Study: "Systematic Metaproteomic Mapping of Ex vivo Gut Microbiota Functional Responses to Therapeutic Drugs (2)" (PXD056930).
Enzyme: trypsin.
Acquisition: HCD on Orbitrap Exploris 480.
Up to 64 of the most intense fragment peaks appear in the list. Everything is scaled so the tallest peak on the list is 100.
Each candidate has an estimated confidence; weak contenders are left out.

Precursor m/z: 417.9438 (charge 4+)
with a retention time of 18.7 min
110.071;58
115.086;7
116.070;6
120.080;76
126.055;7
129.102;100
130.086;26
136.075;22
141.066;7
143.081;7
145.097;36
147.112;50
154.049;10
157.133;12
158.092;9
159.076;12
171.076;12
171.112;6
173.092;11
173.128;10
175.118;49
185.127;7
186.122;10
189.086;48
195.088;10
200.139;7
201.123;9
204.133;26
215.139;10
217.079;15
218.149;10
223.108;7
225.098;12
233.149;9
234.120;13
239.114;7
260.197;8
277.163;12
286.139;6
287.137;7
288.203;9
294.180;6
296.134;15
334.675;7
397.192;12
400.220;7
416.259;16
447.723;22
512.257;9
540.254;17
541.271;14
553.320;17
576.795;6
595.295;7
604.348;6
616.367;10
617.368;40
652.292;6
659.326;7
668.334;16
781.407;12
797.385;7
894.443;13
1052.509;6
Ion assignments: {"y1 +R": 175.118, "y2 +L": 288.203, "y3 +Q": 416.259, "y4 +H": 553.320, "y4++": 277.163, "y5++ +D": 334.675, "y6 +E": 797.385, "y7 +P": 894.443, "y7++": 447.723, "y9 +GT": 1052.509, "y10++ +H": 595.295, "y10+++": 397.192, "y1-NH3": 158.092, "HGT internal": 296.134, "imm(H)": 110.071, "imm(F)": 120.080}
Proposed sequence: MNFSHGTPEDHQLR
Chance of being right: 99%
Other possibilities: -
Elemental formula: C70H105N23O23S
Precursor mass error: -0.8 ppm
Backbone bonds with an ion: 9 of 13
Neutral mass: 1667.746 Da